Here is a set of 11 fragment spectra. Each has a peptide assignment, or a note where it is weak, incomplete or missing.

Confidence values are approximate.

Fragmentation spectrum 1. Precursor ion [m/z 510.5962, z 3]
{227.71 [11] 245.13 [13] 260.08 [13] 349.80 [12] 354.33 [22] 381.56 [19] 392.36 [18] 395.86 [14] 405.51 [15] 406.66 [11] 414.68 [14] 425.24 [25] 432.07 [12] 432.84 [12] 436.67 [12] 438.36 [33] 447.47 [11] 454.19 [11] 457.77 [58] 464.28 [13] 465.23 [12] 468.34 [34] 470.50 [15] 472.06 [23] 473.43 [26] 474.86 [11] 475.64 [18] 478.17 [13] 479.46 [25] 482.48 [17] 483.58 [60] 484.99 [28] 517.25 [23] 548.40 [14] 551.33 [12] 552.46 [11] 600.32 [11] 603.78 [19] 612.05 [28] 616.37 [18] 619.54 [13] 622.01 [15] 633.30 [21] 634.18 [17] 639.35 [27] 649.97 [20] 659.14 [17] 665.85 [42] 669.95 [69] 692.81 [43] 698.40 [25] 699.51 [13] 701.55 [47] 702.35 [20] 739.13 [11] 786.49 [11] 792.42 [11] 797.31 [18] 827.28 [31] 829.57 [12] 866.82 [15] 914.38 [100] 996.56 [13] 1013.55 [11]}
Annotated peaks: 260.08 -> y2 +LK; 454.19 -> y3 +H(+57.02); 698.40 -> y5 +ED; 349.80 -> y5++; 827.28 -> y6 +E; 914.38 -> y7 +S; 457.77 -> y7++; 1013.55 -> y8 +V; 665.85 -> y11++ +AM(+15.99)V; 701.55 -> y12++ +A; 468.34 -> y12+++; 517.25 -> b5; 616.37 -> b6 +V; 692.81 -> b12++; 699.51 -> y5 13C
Match: KAAM(+15.99)VVSEEDH(+57.02)LK - 75%; alternatively none of these - 25%

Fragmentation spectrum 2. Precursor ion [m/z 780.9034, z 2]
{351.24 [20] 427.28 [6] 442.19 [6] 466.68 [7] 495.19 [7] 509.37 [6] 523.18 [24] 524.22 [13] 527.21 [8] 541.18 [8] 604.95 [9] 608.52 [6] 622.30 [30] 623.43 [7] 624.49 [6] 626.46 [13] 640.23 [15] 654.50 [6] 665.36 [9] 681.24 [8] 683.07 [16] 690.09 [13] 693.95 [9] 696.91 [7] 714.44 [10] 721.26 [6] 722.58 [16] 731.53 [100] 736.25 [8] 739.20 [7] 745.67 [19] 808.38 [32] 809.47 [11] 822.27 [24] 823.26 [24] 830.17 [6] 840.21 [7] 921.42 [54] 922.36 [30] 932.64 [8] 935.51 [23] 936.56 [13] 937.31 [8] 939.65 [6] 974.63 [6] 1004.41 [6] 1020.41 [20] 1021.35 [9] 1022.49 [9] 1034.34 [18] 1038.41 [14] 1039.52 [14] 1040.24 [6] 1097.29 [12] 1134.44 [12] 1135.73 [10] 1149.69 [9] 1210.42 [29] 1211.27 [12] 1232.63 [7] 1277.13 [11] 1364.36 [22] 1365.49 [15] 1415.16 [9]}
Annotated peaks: 351.24 -> y3 +GFK; 808.38 -> y8; 921.42 -> y9 +L; 1020.41 -> y10 +V; 1134.44 -> y11 +N; 1364.36 -> y13 +SE(+14.02); 683.07 -> y13++; 731.53 -> y14++ +P; 427.28 -> b4; 541.18 -> b5 +N; 640.23 -> b6 +V; 939.65 -> b9 +LGE; 1038.41 -> b10 +V; 1210.42 -> b12 +GD; 736.25 -> b7-NH3; 523.18 -> y5 or b5-H2O; 622.30 -> y6 or b6-H2O; 809.47 -> y8 13C; 922.36 -> y9 13C; 1021.35 -> y10 13C; 1211.27 -> b12 13C; 1365.49 -> y13 13C
Match: VPSE(+14.02)NVLGEVGDGFK - 75%; alternatively VPSENVLGE(+14.02)VGDGFK - 15%; alternatively none of these - 10%
Positional isomers that this scan does not fully resolve.
Source protein: Very long-chain specific acyl-CoA dehydrogenase, mitochondrial (Acadvl, P50544)
Residues: 318-332
Species: Mus musculus

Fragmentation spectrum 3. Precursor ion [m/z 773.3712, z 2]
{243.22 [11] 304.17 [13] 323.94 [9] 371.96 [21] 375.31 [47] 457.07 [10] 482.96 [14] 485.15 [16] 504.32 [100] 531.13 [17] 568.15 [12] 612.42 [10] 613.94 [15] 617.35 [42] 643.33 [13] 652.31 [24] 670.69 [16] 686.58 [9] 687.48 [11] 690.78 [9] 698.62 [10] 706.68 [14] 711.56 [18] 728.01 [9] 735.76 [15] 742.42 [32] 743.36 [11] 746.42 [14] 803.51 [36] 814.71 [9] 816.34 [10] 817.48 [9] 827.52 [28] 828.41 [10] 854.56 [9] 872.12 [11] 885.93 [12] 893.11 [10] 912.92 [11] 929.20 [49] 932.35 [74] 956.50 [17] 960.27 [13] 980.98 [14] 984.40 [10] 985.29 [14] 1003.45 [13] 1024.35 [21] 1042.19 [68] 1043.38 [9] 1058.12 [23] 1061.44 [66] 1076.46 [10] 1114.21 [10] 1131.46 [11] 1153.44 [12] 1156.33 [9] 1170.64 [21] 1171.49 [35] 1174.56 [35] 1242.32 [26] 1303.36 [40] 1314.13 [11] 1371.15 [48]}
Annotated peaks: 304.17 -> y2 +ER; 375.31 -> y3 +A; 504.32 -> y4 +E; 617.35 -> y5 +I; 803.51 -> y6 +E(+57.02); 932.35 -> y7 +E; 1061.44 -> y8 +E; 531.13 -> y8++; 1174.56 -> y9 +L; 1303.36 -> y10 +E; 652.31 -> y10++; 243.22 -> b2 +IE; 371.96 -> b3 +E; 485.15 -> b4 +L; 929.20 -> b7 +EEE(+57.02); 1042.19 -> b8 +I; 1171.49 -> b9 +E; 1242.32 -> b10 +A; 1024.35 -> b8-H2O; 1153.44 -> b9-H2O; 457.07 -> a4; 1043.38 -> b8 13C
Match: IEELEEE(+57.02)IEAER - 35%; alternatively IEELEEE(+57.02)LEAER - 35%; alternatively none of these - 30%
I/L variants: identical fragment masses.

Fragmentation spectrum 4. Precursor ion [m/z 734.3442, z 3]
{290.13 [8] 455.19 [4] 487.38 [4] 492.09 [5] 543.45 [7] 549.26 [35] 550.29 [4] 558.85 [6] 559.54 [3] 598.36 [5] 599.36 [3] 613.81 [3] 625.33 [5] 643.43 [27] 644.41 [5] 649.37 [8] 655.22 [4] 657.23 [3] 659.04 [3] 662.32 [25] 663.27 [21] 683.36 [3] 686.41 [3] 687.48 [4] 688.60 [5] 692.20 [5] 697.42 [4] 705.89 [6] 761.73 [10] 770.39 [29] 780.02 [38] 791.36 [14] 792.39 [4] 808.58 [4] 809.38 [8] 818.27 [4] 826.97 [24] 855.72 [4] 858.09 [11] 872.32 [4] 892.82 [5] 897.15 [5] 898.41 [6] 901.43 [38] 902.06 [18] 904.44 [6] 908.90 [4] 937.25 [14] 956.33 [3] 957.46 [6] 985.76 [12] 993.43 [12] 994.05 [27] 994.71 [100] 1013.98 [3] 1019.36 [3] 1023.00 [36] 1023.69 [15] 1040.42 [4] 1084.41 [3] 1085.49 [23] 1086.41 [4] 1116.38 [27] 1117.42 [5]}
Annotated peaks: 290.13 -> y2 +DR; 549.26 -> y5 +GSD; 662.32 -> y6 +L; 791.36 -> y7 +E; 904.44 -> y8 +L; 1116.38 -> y10 +PD; 558.85 -> y10++; 780.02 -> y14++; 858.09 -> y15++ +R; 901.43 -> y16++ +S; 994.71 -> y17++ +W; 1023.00 -> y18++ +G; 487.38 -> b4; 643.43 -> b5 +R; 957.46 -> b8 +PGC(+57.02); 1085.49 -> b9 +Q; 543.45 -> b9++; 649.37 -> b11++ +PD; 705.89 -> b12++ +L; 770.39 -> b13++ +E; 826.97 -> b14++ +L; 625.33 -> b5-H2O; 550.29 -> y5 13C; 644.41 -> b5 13C; 792.39 -> y7 13C; 1086.41 -> b9 13C; 1117.42 -> y10 13C
Match: (+57.02)-VGWSRPGC(+57.02)QPDLELGSDDR - 85%; alternatively none of these - 15%
Source protein: Ryanodine receptor 2 (Ryr2, E9Q401)
Residues: 1115-1133
Species: Mus musculus
Order not fixed by the main ion series: P6-C8, P10-D11, G15-D17, D18-R19

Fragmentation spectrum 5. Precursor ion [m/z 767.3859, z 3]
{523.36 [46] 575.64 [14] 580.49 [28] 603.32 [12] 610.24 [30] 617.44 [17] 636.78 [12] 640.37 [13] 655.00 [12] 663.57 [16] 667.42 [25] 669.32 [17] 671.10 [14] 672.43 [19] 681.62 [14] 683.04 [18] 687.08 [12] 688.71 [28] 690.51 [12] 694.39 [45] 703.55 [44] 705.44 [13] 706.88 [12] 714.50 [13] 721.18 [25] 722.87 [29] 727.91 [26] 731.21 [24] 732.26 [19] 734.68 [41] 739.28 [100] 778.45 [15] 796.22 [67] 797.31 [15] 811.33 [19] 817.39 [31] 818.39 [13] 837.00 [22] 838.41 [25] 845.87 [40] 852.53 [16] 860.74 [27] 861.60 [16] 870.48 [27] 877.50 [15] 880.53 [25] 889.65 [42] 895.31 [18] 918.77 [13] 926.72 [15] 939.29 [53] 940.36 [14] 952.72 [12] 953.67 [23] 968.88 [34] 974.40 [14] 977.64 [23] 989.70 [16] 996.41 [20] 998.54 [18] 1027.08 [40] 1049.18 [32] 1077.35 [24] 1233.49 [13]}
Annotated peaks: none
Match: unidentified

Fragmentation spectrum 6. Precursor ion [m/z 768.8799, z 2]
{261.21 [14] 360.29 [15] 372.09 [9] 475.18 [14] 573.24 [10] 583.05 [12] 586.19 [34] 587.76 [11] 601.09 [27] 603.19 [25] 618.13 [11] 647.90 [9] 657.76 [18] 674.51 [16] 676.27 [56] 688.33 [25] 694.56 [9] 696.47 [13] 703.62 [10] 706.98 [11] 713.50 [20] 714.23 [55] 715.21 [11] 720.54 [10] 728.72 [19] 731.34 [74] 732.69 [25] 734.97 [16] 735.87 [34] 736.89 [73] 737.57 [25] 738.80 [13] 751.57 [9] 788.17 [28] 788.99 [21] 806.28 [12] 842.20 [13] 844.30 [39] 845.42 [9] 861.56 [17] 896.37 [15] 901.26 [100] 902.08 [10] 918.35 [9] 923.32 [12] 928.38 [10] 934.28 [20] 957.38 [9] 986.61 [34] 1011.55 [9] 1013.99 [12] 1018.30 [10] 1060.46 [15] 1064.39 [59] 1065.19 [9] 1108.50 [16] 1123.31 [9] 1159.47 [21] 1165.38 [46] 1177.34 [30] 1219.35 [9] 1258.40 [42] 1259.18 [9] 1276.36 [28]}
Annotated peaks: 475.18 -> y4; 603.19 -> y5 +Q; 731.34 -> y6 +Q; 844.30 -> y7 +I; 901.26 -> y8 +G; 1064.39 -> y9 +Y; 1165.38 -> y10 +T; 676.27 -> y11++ +W; 372.09 -> b3 +QGW; 806.28 -> b7; 934.28 -> b8 +Q; 1177.34 -> b10 +QD; 1276.36 -> b11 +V; 714.23 -> y6-NH3; 618.13 -> b5-H2O; 788.17 -> b7-H2O; 1258.40 -> b11-H2O; 715.21 -> y6-NH3 13C; 845.42 -> y7 13C; 902.08 -> y8 13C
Match: QGWTYGIQQDVKN - 99%
Source protein: Ryanodine receptor 2 (Ryr2, E9Q401)
Residues: 1014-1026
Species: Mus musculus
Termini: one end was not made by the enzyme
Order not fixed by the main ion series: Q1-G2, K12-N13

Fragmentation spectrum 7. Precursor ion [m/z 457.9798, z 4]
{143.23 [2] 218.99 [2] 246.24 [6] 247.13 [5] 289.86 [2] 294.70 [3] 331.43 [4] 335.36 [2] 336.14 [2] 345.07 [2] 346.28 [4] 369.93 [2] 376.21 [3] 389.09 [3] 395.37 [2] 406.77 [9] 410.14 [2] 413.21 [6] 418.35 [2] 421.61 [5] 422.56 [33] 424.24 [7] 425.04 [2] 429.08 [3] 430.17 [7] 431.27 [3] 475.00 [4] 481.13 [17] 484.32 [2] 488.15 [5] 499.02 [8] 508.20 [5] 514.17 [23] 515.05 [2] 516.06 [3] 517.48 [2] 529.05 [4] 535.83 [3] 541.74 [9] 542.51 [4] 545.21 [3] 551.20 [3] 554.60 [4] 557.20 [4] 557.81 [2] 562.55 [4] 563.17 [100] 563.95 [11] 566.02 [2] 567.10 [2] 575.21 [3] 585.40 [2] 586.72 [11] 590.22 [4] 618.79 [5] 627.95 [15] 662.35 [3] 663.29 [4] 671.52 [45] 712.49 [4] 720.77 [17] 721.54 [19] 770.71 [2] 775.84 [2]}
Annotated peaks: 246.24 -> y2 +AR; 627.95 -> y10++; 671.52 -> y11++ +S; 720.77 -> y12++ +V; 481.13 -> y12+++; 514.17 -> y13+++ +V; 586.72 -> y15+++ +AM(+15.99); 389.09 -> b4; 488.15 -> b5 +V; 575.21 -> b6 +S; 563.17 -> y9++ or y14+++
Match: AAM(+15.99)VVSEEDH(+57.02)LKAEAR - 40%; alternatively AAM(+15.99)VVSEED(+57.02)HLKAEAR - 15%; alternatively AAM(+15.99)VVSEEDHLK(+57.02)AEAR - 5%; alternatively AAM(+15.99)VVSEE(+57.02)DHLKAEAR - 5%; alternatively none of these - 35%
Positional isomers that this scan does not fully resolve.

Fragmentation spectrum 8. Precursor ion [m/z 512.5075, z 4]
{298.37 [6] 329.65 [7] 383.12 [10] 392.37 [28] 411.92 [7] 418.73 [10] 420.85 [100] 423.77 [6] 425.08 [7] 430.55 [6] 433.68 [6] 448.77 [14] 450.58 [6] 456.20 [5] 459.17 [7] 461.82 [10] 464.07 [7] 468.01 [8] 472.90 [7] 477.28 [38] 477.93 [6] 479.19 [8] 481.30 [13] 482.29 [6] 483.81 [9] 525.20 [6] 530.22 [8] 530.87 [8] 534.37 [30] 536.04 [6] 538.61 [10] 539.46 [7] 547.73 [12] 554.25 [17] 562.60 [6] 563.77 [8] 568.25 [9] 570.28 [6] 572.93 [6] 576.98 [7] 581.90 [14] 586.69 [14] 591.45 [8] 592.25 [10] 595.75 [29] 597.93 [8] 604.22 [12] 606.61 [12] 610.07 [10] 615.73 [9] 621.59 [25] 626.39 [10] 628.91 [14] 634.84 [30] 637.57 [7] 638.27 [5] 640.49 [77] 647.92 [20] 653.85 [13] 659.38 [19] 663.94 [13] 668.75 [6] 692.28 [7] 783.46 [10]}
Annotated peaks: none
Match: unidentified

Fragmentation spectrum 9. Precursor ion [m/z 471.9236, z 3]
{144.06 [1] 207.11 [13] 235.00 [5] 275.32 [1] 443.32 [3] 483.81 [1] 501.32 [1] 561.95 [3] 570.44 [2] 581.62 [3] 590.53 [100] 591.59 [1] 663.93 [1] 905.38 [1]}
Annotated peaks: 501.32 -> y4; 590.53 -> y11++; 443.32 -> y12+++ +F; 235.00 -> b2 +SF; 581.62 -> y11-H2O++; 207.11 -> a2
Match: SFGGVTH(+57.02)GLPEKK - 35%; alternatively none of these - 65%

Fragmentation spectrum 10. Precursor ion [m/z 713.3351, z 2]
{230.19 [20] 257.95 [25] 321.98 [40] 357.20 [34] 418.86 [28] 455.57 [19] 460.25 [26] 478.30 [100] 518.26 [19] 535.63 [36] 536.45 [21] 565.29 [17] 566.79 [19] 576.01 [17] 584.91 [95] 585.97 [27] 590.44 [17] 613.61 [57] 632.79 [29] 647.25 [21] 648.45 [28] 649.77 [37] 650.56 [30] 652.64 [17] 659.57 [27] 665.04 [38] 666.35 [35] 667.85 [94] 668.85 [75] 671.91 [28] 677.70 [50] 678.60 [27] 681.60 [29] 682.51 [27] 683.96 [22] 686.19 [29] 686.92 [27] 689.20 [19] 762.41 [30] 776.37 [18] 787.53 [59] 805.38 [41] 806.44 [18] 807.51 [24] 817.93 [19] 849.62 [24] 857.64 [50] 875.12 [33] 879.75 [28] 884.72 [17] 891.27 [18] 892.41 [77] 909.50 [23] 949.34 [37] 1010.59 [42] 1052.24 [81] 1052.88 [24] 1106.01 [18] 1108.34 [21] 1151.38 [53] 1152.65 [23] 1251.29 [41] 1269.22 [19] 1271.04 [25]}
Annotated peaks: 321.98 -> y2 +FR; 478.30 -> y3 +R; 909.50 -> y8; 455.57 -> y8++; 535.63 -> y9++ +C(+57.02); 584.91 -> y10++ +V; 649.77 -> y11++ +E; 257.95 -> b2 +(+57.02)-AE; 357.20 -> b3 +V; 762.41 -> b7; 460.25 -> y3-H2O; 647.25 -> y5-NH3; 230.19 -> a2
Match: (+57.02)-AEVC(+57.02)SGTGERFR - 55%; alternatively AE(+57.02)VC(+57.02)SGTGERFR - 15%; alternatively none of these - 30%
Positional isomers that this scan does not fully resolve.

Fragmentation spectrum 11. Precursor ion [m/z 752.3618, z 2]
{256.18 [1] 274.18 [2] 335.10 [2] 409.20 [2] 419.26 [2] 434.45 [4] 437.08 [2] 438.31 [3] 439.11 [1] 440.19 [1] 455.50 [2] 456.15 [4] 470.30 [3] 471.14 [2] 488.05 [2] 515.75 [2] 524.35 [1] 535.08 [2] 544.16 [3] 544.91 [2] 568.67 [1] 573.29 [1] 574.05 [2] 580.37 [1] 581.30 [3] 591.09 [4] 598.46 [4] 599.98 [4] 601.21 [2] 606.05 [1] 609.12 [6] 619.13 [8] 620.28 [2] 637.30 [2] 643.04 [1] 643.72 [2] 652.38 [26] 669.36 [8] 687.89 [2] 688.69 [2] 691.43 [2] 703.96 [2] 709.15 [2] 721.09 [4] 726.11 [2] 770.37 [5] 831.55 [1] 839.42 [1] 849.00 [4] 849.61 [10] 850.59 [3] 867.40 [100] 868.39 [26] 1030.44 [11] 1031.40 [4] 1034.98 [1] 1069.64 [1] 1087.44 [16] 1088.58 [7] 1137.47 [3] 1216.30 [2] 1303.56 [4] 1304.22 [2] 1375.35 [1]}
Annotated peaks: 470.30 -> y3 +H(+57.02)EK; 598.46 -> y4 +Q; 669.36 -> y5 +A; 770.37 -> y6 +T; 867.40 -> y7 +P; 1030.44 -> y8 +Y; 1087.44 -> y9 +G; 544.16 -> y9++; 1303.56 -> y11 +SE; 652.38 -> y11++; 637.30 -> b6; 581.30 -> y4-NH3; 456.15 -> b5-H2O; 619.13 -> b6-H2O; 868.39 -> y7 13C; 1031.40 -> y8 13C; 1088.58 -> y9 13C
Match: SLSEGYPTAQH(+57.02)EK - 60%; alternatively SLSEGYPTAQHE(+57.02)K - 15%; alternatively none of these - 25%
Positional isomers that this scan does not fully resolve.

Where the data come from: organism=Mus musculus. The sample: material: heart ventricle lysate. Cleavage enzyme: trypsin. Which instrument and fragmentation? LTQ Orbitrap Discovery and CID. Fragment tolerance: 0.5 m/z.